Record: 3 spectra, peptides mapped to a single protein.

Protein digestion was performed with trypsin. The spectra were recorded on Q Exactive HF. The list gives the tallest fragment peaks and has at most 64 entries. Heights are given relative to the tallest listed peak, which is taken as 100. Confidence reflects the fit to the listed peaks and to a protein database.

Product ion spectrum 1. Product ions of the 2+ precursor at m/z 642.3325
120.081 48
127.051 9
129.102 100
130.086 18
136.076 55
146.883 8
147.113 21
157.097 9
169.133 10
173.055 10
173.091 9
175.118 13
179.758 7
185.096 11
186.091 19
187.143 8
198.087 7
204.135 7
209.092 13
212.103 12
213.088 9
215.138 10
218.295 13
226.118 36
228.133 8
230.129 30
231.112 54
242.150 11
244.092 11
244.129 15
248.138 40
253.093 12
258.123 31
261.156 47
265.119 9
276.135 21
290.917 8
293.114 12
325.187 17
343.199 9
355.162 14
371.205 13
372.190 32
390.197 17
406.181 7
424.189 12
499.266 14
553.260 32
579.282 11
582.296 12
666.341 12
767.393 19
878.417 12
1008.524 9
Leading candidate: QFIQTLYENK, 0.99
Fragment ions:
F immonium 120.08
y1-H2O 129.10
y1-NH3 130.09
Y immonium 136.08
y1 147.11
int TL-CO 187.14
int TL 215.14
int IQ 242.15
int EN 244.09
y2-NH3 244.13
a2 248.14
b2-H2O 258.12
y2 261.16
int YE-CO 265.12
b2 276.14
int YE 293.11
int IQT-H2O 325.19
int IQT 343.20
b3-H2O 371.21
b3-NH3 372.19
y3 390.20
b4-H2O 499.27
y4 553.26
y5 666.34
y6 767.39
y7-NH3 878.42
y8 1008.52

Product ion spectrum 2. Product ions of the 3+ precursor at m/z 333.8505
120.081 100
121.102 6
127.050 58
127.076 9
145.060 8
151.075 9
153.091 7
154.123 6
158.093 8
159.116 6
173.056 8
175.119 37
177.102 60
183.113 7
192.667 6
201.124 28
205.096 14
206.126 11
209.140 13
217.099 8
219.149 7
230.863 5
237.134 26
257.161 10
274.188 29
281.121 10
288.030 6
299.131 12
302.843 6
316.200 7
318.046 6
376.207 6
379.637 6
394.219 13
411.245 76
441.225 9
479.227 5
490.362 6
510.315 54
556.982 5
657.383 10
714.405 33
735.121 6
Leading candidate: GDIGFVHVR, 0.99
Fragment ions:
F immonium 120.08
a2 145.06
y1-NH3 158.09
b2 173.06
y1 175.12
int GF-CO 177.10
int GF 205.10
y3^2+ 206.13
int VH-CO 209.14
int VH 237.13
y2-NH3 257.16
y2 274.19
y3-NH3 394.22
y3 411.25
int GFVH 441.23
y4 510.32
y5 657.38
y6 714.41

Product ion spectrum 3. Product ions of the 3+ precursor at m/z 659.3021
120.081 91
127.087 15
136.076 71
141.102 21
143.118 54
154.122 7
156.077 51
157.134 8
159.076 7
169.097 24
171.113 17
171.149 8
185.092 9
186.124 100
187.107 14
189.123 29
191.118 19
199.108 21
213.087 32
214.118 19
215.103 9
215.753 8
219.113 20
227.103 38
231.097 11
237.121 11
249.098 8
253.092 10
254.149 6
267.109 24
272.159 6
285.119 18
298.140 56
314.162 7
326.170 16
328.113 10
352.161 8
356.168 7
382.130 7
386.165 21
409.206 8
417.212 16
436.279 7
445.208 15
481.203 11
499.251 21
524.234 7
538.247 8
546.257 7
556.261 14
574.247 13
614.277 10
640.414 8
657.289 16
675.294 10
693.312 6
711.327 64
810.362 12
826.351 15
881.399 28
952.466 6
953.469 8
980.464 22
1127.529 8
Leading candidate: NVPEAFETYVDPDLTEH, 0.99
Fragment ions:
F immonium 120.08
Y immonium 136.08
y1 156.08
int DP-CO 185.09
a2 186.12
int VD-CO 187.11
int AF-CO 191.12
int PE-CO 199.11
int DP 213.09
b2 214.12
int VD 215.10
int AF 219.11
int PE 227.10
int ET 231.10
y2-H2O 267.11
y2 285.12
int PEA 298.14
int VPE 326.17
int DPD 328.11
y6^2+ 356.17
y3 386.17
int PEAF 445.21
y4 499.25
int PDLTE 556.26
int PEAFE 574.25
y5 614.28
int PEAFET 675.29
y6-H2O 693.31
y6 711.33
y7 826.35

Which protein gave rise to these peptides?
SnoaL-like domain-containing protein (AFUA_4G09280, Q4WPH5, Aspergillus fumigatus).

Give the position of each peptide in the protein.
QFIQTLYENK (57-66), NVPEAFETYVDPDLTEH (67-83), GDIGFVHVR (115-123).

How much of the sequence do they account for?
They account for 36 of the protein's 167 residues (22%).